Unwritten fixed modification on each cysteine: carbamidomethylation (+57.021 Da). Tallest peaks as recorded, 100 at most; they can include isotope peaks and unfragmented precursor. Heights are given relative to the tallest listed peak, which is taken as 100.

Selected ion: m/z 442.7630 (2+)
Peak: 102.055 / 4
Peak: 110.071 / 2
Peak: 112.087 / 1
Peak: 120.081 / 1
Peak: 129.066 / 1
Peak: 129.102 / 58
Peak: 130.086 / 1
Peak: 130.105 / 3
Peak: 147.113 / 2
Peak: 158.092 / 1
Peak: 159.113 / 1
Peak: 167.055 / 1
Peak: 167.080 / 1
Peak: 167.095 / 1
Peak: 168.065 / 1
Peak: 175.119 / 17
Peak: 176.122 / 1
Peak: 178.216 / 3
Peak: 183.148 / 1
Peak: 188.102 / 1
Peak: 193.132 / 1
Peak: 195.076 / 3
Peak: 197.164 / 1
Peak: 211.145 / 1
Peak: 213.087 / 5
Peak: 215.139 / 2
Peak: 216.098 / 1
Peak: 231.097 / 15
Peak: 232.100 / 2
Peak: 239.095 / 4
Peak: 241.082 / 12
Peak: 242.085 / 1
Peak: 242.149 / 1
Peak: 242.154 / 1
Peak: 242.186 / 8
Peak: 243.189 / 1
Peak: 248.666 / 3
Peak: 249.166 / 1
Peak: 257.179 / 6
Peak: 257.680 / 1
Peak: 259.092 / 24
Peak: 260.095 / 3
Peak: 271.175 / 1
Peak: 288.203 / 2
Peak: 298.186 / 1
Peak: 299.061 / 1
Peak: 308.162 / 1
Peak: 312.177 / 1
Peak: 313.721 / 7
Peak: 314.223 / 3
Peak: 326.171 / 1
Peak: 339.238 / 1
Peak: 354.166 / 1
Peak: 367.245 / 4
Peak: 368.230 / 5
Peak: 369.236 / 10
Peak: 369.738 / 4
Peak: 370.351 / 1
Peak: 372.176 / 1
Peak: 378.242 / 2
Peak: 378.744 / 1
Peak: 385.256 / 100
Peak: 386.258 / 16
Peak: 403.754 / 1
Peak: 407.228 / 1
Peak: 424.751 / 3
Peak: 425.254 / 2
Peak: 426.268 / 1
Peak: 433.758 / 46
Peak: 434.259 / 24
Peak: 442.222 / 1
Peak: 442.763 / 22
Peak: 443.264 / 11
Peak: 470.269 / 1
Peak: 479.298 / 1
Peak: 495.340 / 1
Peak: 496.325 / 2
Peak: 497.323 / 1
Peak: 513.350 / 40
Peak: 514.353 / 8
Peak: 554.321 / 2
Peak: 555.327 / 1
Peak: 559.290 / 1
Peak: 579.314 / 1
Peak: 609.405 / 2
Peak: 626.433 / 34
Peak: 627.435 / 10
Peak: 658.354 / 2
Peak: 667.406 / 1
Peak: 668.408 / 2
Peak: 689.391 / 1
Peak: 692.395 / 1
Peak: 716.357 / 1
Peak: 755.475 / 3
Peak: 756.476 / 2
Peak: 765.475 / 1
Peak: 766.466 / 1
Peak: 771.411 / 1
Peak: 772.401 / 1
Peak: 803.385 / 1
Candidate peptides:
1. EEIKPIR (99%)
Elemental formula: C39H69N11O12; Share of listed intensity explained: 79%; Cleavages seen: 6 of 6; From protein: Carnitine O-palmitoyltransferase 1, liver isoform (CPT1A, P50416); Location: 289-295; Organism: Homo sapiens; Residues the ladder does not order: none
Fragment annotation:
a1: 102.06
Imm-R-17: 112.09
y1-17: 158.09
y1: 175.12
y1 isotope: 176.12
int PI-28: 183.15
int PI: 211.15
a2: 231.10
a2 isotope: 232.10
b2-18: 241.08
b2-18 isotope: 242.09
int IK: 242.19
int IK isotope: 243.19
y4-17^2: 248.67
y4-17^2 isotope: 249.17
y4^2: 257.18
y4^2 isotope: 257.68
b2: 259.09
b2 isotope: 260.10
y2-17: 271.18
y2: 288.20
y5^2: 313.72
y5^2 isotope: 314.22
int IKP: 339.24
b3-18: 354.17
y3-18: 367.25
y3-17: 368.23
y6-18^2: 369.24
y6-18^2 isotope: 369.74
b3: 372.18
y6^2: 378.24
y6^2 isotope: 378.74
y3: 385.26
y3 isotope: 386.26
p-18^2: 433.76
p-18^2 isotope: 434.26
p^2: 442.76
p^2 isotope: 443.26
y4-18: 495.34
y4-17: 496.33
y4: 513.35
y4 isotope: 514.35
b5-18: 579.31
y5-17: 609.41
y5: 626.43
y5 isotope: 627.44
b6-18: 692.40
y6: 755.48
y6 isotope: 756.48

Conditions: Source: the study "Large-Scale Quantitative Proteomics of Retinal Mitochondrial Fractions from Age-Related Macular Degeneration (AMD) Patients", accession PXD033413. Taxon: Homo sapiens. Sample details: material: retinal pigment epithelium, organelle-enriched fraction; clinical group: early AMD (Minnesota Grading System stage 2). Peptides were generated by digestion with trypsin. Run on Orbitrap Fusion Lumos.